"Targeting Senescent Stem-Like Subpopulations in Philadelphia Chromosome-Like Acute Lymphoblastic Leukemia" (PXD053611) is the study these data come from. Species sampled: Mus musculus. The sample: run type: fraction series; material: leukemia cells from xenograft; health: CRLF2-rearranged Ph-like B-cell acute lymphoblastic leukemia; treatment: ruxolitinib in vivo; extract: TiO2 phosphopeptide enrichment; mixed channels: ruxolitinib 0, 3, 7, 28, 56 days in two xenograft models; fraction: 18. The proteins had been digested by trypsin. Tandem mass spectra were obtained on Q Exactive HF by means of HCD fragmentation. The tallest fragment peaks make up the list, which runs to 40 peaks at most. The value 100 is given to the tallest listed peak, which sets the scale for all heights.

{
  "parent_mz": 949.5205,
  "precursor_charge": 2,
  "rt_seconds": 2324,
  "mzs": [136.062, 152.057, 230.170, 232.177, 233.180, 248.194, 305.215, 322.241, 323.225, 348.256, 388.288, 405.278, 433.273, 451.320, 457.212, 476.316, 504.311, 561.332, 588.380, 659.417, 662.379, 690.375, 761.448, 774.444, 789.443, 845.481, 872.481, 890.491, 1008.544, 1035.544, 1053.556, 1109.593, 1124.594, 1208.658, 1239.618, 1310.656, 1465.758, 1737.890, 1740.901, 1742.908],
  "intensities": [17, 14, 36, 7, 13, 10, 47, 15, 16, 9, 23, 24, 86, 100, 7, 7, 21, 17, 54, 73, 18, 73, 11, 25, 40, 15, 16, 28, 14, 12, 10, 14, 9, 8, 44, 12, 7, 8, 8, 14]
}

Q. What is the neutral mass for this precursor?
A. The value is 1897.026 Da, the product of (m/z − 1.00728) and 2.

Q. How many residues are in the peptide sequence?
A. Number of residues: 12.

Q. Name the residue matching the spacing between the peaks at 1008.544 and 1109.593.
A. The two peaks differ by 101.049; this matches threonine (T), residue mass 101.048.

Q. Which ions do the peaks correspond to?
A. 451.320 y1 +K(+304.21), 588.380 y2 +H, 659.417 y3 +A, 774.444 y4 +D, 845.481 y5 +A, 1008.544 y6 +Y, 1109.593 y7 +T, 1208.658 y8 +V, 1465.758 y11 +AGE, 433.273 b1 +(+304.21)-Q, 504.311 b2 +A, 561.332 b3 +G, 690.375 b4 +E, 789.443 b5 +V, 890.491 b6 +T, 1053.556 b7 +Y, 1124.594 b8 +A, 1239.618 b9 +D, 1310.656 b10 +A, 872.481 b6-H2O, 1035.544 b7-H2O, 405.278 a1, 476.316 a2, 662.379 a4, 761.448 a5, 305.215 whole tag

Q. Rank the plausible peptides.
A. (+304.21)-QAGEVTYADAHK(+304.21) [0.99]

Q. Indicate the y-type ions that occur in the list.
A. y1, y2, y3, y4, y5, y6, y7, y8 and y11.

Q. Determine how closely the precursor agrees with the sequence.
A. The theoretical value, m/z 949.5168, yields a relative error of +3.9 ppm.

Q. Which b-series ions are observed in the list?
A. b1, b2, b3, b4, b5, b6, b7, b8, b9 and b10.

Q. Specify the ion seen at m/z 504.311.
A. At m/z 504.311: b2, corresponding to the first 2 residues (QA), charge 1+.